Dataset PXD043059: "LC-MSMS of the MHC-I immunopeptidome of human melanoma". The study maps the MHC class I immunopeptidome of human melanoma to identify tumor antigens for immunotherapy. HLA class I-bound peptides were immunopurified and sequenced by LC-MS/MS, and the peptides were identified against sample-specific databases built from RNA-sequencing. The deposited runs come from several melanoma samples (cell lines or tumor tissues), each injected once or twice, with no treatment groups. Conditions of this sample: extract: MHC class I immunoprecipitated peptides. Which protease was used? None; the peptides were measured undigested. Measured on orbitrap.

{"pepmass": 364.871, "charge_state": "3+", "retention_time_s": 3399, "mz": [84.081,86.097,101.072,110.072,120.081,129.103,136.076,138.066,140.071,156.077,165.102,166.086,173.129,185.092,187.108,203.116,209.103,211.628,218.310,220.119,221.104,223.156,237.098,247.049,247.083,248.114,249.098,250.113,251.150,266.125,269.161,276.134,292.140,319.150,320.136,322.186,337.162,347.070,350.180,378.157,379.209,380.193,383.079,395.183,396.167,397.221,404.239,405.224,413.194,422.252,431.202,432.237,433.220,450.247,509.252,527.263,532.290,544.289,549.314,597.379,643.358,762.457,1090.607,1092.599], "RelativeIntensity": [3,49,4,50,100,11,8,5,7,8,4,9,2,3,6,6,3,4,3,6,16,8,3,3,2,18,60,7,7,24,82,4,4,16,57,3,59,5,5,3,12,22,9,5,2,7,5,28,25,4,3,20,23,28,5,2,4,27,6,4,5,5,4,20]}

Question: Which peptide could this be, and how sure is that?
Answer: {"QHAIVFQHI": 0.99}

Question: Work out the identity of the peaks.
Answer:
F immonium	120.081
y2	269.161
b2-NH3	249.098
b3	337.162
b3-NH3	320.136
H immonium	110.072
L/I immonium	86.097
b4	450.247
y4	544.289
int(FQH)	413.194
b2	266.125
b4-NH3	433.220
y3-NH3	380.193
parent	1092.599
b4-H2O	432.237
b2-H2O	248.114
b3-H2O	319.150
y3-H2O	379.209
y3	397.221
y2-H2O	251.150
b5	549.314
y5	643.358
a1	101.072
b5-NH3	532.290
int(FQ)	276.134
a4	422.252
int(HA)	209.103
y5++	322.186
y4-NH3	527.263

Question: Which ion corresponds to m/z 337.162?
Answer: The signal at m/z 337.162 corresponds to b3, namely the first 3 residues (QHA), charge 1+.

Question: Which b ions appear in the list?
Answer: b2, b3, b4 and b5.